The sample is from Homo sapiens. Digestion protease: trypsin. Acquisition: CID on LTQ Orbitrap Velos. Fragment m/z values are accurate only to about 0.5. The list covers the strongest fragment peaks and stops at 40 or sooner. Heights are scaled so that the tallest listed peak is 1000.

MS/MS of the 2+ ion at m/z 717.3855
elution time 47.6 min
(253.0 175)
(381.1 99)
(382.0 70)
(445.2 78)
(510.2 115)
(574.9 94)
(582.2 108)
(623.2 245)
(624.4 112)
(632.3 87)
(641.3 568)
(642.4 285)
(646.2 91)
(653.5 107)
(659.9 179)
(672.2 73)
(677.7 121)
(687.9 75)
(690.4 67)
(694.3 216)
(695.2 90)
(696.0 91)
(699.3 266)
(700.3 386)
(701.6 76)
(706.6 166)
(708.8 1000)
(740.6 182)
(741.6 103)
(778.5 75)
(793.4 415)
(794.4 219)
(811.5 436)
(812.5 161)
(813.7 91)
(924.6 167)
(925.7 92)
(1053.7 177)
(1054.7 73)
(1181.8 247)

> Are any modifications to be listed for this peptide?
Nope.

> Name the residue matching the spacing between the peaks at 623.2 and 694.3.
Difference 71.1, in line with alanine (A) (residue mass 71.0).

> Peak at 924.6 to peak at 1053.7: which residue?
Subtraction gives 129.1, which matches the residue mass of glutamate (E) (129.0).

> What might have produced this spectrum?
DHQEIAVPVANLK
Certainty: very strong

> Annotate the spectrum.
- y4, 445.2
- y6, 641.3
- y7, 740.6
- y8, 811.5
- y9, 924.6
- y10, 1053.7
- y11, 1181.8
- y12 2+, 659.9
- b2, 253.0
- b3, 381.1
- b4, 510.2
- b5, 623.2
- b6, 694.3
- b7, 793.4
- precursor-H2O 2+, 708.8
- y6 M+1, 642.4
- b6 M+1, 695.2
- y7 M+1, 741.6
- b7 M+1, 794.4
- y8 M+1, 812.5
- y9 M+1, 925.7
- y10 M+1, 1054.7

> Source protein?
Nucleoplasmin-3 (NPM3, O75607), residues 90 to 102.